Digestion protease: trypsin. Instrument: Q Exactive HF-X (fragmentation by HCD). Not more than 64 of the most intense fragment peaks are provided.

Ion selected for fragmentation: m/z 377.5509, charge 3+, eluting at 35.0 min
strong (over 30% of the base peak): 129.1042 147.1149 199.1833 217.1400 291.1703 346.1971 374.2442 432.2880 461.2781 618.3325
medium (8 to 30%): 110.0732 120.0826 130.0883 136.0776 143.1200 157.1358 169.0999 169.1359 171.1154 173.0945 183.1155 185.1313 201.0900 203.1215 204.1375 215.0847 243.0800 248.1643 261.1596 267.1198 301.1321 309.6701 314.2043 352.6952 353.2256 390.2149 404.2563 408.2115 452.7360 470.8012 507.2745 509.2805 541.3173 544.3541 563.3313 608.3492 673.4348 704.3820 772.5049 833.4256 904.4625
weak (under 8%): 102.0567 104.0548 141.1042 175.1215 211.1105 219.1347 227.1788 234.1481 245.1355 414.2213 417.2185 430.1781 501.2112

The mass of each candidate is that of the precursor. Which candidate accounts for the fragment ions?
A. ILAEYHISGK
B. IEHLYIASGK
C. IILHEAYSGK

Answer: A, ILAEYHISGK. Matched b and y ion counts: 13 for A, 4 for B and 7 for C.

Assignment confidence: confident, 99%
Peak labels: 102.0567 [immonium E] | 110.0732 [immonium H] | 129.1042 [y_1-H2O+] | 130.0883 [y_1-NH3+] | 136.0776 [immonium Y] | 147.1149 [y_1+] | 199.1833 [a_2+] | 204.1375 [y_2+] | 227.1788 [b_2+] | 291.1703 [y_3+] | 352.6952 [y_6++] | 404.2563 [y_4+] | 408.2115 [y_7-H2O++] | 414.2213 [int YHI] | 417.2185 [y_7++] | 430.1781 [int EYH] | 452.7360 [y_8++] | 509.2805 [y_9++] | 541.3173 [y_5+] | 704.3820 [y_6+] | 833.4256 [y_7+] | 904.4625 [y_8+]